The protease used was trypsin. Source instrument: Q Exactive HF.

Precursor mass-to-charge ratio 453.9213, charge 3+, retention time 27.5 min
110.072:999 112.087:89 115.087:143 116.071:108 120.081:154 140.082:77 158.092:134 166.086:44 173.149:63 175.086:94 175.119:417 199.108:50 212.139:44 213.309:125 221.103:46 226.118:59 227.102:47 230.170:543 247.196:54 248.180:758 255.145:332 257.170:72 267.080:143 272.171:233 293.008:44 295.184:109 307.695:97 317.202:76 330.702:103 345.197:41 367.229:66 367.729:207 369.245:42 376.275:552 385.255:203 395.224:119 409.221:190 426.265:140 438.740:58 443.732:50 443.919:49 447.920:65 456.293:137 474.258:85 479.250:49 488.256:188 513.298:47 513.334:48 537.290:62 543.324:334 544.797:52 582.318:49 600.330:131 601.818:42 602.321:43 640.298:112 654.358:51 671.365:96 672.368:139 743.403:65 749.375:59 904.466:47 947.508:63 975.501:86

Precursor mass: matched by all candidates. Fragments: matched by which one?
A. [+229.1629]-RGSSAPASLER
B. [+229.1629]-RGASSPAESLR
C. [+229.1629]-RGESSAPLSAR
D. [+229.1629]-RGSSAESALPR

Selected: D, [+229.1629]-RGSSAESALPR. A count of matched b and y ions gives 3 for A, 2 for B, 4 for C and 12 for D.

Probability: 99%
Peaks accounted for:
112.09 immonium R-NH3
158.09 y1-NH3
175.12 y1
230.17 tag ion
255.15 y2-NH3
272.17 y2
385.26 y3
409.22 b6^2
426.27 b2-NH3
443.73 b7-H2O^2
447.92 prec-H2O^3
456.29 y4
479.25 b8-H2O^2
488.26 b8^2
513.30 b3-NH3
543.32 y5
544.80 b9^2
600.33 b4-NH3
654.36 y6-H2O
671.37 b5-NH3
672.37 y6
743.40 y7
904.47 b7
947.51 a8
975.50 b8